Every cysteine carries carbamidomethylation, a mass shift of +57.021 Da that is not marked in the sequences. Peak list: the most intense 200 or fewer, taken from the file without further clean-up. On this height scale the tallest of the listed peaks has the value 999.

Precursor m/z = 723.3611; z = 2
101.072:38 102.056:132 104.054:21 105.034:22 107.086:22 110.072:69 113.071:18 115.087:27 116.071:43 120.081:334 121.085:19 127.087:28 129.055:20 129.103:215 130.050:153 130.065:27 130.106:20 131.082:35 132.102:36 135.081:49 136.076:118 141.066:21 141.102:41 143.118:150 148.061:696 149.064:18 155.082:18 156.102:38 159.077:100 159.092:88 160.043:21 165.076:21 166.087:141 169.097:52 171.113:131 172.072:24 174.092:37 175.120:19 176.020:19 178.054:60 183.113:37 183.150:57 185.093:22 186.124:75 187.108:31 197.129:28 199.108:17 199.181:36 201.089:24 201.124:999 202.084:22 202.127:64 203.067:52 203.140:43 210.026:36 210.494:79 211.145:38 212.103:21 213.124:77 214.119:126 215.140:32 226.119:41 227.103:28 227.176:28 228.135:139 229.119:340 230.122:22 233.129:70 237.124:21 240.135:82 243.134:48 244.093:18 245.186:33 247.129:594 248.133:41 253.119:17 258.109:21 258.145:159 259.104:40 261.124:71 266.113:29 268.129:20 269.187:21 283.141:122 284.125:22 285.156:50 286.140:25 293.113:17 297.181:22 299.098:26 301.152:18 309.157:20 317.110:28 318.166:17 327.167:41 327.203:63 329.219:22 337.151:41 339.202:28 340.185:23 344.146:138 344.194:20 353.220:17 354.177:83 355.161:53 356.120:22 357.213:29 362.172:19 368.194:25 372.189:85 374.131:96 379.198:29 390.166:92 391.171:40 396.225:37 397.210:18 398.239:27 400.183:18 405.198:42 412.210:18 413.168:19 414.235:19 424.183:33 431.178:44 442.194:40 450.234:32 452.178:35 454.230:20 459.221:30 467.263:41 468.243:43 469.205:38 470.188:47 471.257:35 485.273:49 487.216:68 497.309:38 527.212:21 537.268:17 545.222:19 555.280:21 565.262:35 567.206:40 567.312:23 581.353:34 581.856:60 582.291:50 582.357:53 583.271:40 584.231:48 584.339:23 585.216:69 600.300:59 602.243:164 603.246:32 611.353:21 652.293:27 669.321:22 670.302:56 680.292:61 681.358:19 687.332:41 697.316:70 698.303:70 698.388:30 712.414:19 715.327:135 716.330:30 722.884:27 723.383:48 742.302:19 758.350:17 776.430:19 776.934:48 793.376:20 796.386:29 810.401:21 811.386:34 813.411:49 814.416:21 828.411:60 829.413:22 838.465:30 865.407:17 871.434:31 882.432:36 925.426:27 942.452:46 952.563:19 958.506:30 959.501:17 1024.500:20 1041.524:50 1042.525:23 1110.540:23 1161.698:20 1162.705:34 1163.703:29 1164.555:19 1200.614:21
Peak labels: 102.056 (immonium E), 130.050 (y_1-H2O), 131.082 (int. SA-CO), 141.066 (int. SA-H2O), 143.118 (int. GI-CO), 148.061 (y_1), 149.064 (y_1 isotope), 159.077 (int. SA), 169.097 (int. VS-H2O), 171.113 (int. GI), 172.072 (int. NG), 186.124 (int. NV-CO), 187.108 (int. VS), 199.181 (int. IL-CO), 201.124 (a_2), 202.084 (int. SN), 202.127 (a_2 isotope), 203.067 (int. DS), 214.119 (int. NV), 227.176 (int. IL), 228.135 (int. LN), 229.119 (b_2), 230.122 (b_2 isotope), 240.135 (int. VSA-H2O), 247.129 (y_2), 248.133 (y_2 isotope), 258.145 (int. VSA), 259.104 (int. SNG), 283.141 (int. NVS-H2O), 285.156 (int. NGI), 299.098 (int. DSN-H2O), 301.152 (int. NVS), 317.110 (int. DSN), 318.166 (y_3), 327.203 (int. LNV), 344.146 (b_3), 357.213 (int. VSAV), 372.189 (int. SNGI), 374.131 (int. DSNG), 398.239 (int. NGIL), 405.198 (y_4), 413.168 (b_4-H2O), 414.235 (int. LNVS), 431.178 (b_4), 527.212 (b_5-H2O), 545.222 (b_5), 584.231 (b_6-H2O), 585.216 (b_6-NH3), 600.300 (y_6-H2O), 602.243 (b_6), 603.246 (b_6 isotope), 687.332 (a_7), 697.316 (b_7-H2O), 698.303 (b_7-NH3), 715.327 (b_7), 716.330 (b_7 isotope), 810.401 (b_8-H2O), 811.386 (b_8-NH3), 828.411 (b_8), 829.413 (b_8 isotope), 925.426 (b_9-NH3), 942.452 (b_9), 1024.500 (b_10-NH3), 1041.524 (b_10), 1042.525 (b_10 isotope), 1110.540 (b_11-H2O)
Possible sequences:
#1 DIDSNGILNVSAVE [99%]
Error: +2.1 ppm; Precursor neutral mass: 1444.708 Da; Specificity: one end was not made by the enzyme

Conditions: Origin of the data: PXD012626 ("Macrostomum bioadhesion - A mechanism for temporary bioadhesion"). Derived from Macrostomum lignano. The sample: strain: DV1; material: tail tissue; extract: deglycosylated. Digestion protease: Lys-N. Spectra from Q Exactive, fragmentation method HCD.